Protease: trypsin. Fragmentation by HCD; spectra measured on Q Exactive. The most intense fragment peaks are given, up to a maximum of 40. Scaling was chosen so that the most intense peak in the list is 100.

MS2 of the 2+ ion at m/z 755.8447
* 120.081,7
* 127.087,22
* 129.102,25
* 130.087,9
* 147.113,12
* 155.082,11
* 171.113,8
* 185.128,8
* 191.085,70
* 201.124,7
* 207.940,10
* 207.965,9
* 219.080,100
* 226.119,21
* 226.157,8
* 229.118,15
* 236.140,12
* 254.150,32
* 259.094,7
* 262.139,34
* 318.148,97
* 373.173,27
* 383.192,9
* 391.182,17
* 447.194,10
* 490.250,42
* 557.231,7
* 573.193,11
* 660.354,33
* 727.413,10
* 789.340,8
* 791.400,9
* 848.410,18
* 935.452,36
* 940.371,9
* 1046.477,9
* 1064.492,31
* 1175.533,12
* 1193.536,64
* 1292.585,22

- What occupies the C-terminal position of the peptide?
  Lysine (K).

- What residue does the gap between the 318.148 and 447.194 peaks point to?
  The interval measures 129.046 and matches glutamate (E), residue mass 129.043.

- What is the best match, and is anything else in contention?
  M(+15.99)AVEESGMGIVEDK 0.99

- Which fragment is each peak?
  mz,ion
219.08,b2+
318.15,b3+
191.09,a2+
1193.54,y11+
490.25,y4+
935.45,y9+
262.14,y2+
660.35,y6+
254.15,b3-CH4SO+
1064.49,y10+
373.17,y3-H2O+
129.10,y1-H2O+
848.41,y8+
391.18,y3+
229.12,int. VE
147.11,y1+
1175.53,y11-H2O+
155.08,b2-CH4SO+
447.19,b4+
383.19,b4-CH4SO+
130.09,y1-NH3+
791.40,y7+
1046.48,y10-H2O+
171.11,int. AV
201.12,int. VE-CO
259.09,int. EE

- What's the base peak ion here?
  m/z 219.080 is labelled b2+, which refers to the first 2 residues (MA), charge 1+.

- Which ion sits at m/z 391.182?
  The ion observed at m/z 391.182 is y3+. It represents the last 3 residues (EDK), charge 1+.

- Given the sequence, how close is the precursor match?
  Error +3.8 ppm vs. calculated m/z 755.8418.

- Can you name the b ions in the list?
  b2, b3 and b4.